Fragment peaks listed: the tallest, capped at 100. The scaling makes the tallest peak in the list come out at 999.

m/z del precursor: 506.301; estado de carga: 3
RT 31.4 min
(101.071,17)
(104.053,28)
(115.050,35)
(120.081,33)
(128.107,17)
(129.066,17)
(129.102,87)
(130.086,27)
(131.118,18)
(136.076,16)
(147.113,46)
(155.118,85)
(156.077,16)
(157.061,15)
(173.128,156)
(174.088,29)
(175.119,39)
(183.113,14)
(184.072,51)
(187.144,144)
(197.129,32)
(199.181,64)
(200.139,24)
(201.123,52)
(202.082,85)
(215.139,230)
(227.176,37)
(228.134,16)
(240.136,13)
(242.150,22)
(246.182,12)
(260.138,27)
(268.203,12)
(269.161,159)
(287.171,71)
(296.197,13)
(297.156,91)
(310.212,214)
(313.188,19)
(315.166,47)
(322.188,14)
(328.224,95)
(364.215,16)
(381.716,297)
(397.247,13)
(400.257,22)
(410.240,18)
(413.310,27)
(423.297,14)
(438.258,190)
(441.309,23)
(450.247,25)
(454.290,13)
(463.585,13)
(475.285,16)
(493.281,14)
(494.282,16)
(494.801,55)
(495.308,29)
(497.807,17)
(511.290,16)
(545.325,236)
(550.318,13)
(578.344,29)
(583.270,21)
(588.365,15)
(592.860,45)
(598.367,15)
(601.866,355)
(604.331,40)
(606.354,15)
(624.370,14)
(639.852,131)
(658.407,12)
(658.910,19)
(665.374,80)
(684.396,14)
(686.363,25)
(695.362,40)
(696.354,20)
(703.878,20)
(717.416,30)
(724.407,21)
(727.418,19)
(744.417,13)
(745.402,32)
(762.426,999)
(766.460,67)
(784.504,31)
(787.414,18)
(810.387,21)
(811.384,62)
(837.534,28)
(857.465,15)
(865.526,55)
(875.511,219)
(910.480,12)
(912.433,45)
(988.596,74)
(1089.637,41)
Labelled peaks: {"101.071": "imm Q", "115.050": "b2", "120.081": "imm F", "173.128": "int(SI-CO)", "174.088": "a3", "175.119": "y1", "183.113": "int(SI-H2O)", "184.072": "b3-H2O", "187.144": "int(LT-CO)", "197.129": "int(LT-H2O)", "199.181": "int(IL-CO)", "201.123": "int(SI)", "202.082": "b3", "215.139": "int(LT)", "227.176": "int(IL)", "287.171": "a4", "297.156": "b4-H2O", "310.212": "int(ILT-H2O)", "313.188": "int(PSK)", "315.166": "b4", "322.188": "y2", "328.224": "int(ILT)", "381.716": "y6²⁺", "410.240": "b5-H2O", "438.258": "y7²⁺", "441.309": "int(ILTI)", "450.247": "y3", "494.801": "y8²⁺", "511.290": "b6-H2O", "545.325": "y9²⁺", "578.344": "y4", "592.860": "y10-H2O²⁺", "601.866": "y10²⁺", "624.370": "b7-H2O", "658.407": "y11²⁺", "658.910": "y11²⁺ 13C", "665.374": "y5", "744.417": "y6-H2O", "745.402": "y6-NH3", "762.426": "y6", "875.511": "y7", "988.596": "y8", "1089.637": "y9"}
Interpretation: GGSILTILPSKQFR, 99%
Chemical formula: C69H117N19O19
Explained intensity: 72%
Backbone bonds with an ion: 12 of 13
Precursor neutral mass: 1515.881 Da
Order taken from the database: none

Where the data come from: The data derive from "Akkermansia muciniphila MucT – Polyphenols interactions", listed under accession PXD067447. The sample under study is from Akkermansia muciniphila ATCC BAA-835. Recorded for this sample: strain: MucT (ATCC BAA-835); material: cells; medium: basal medium; treatment: vehicle control; time: 12 h. Digestion was done with trypsin. The spectra come from Orbitrap Exploris 480, and fragmentation was by HCD.